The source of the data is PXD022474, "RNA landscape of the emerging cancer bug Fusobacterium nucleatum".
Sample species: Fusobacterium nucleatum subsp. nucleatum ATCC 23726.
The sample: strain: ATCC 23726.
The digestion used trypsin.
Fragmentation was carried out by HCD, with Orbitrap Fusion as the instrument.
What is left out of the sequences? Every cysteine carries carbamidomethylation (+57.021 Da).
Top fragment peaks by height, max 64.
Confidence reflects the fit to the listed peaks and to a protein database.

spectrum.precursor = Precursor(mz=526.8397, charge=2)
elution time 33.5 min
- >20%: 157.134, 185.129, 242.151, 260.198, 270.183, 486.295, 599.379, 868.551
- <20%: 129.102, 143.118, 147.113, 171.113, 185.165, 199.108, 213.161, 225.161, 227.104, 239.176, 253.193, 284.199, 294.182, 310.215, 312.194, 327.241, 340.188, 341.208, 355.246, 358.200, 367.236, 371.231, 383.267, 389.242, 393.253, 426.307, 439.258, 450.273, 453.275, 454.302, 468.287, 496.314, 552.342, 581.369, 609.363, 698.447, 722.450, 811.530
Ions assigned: 129.102 (y1-H2O) | 143.118 (int. IG-CO) | 147.113 (y1) | 157.134 (a2) | 171.113 (int. IG) | 185.129 (b2) | 185.165 (int. LV-CO) | 199.108 (int. PE-CO) | 213.161 (int. LV) | 227.104 (int. PE) | 242.151 (b3) | 260.198 (y2) | 270.183 (int. GLV) | 284.199 (int. IGL) | 310.215 (int. VIP) | 340.188 (int. IPE) | 371.231 (y3-H2O) | 383.267 (int. IGLV) | 389.242 (y3) | 426.307 (a5) | 439.258 (int. VIPE) | 453.275 (int. IPEL) | 454.302 (b5) | 468.287 (y4-H2O) | 486.295 (y4) | 581.369 (y5-H2O) | 599.379 (y5) | 698.447 (y6) | 811.530 (y7) | 868.551 (y8)
First choice: AIGLVIPELK (99%)
PTMs: none | Calculated mass: 1051.6641 Da | Mass error: +0.7 ppm | Explained intensity: 91% | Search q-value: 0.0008 | From protein: Glyceraldehyde-3-phosphate dehydrogenase (gap, D5RAR0) | Order taken from the database: A1-I2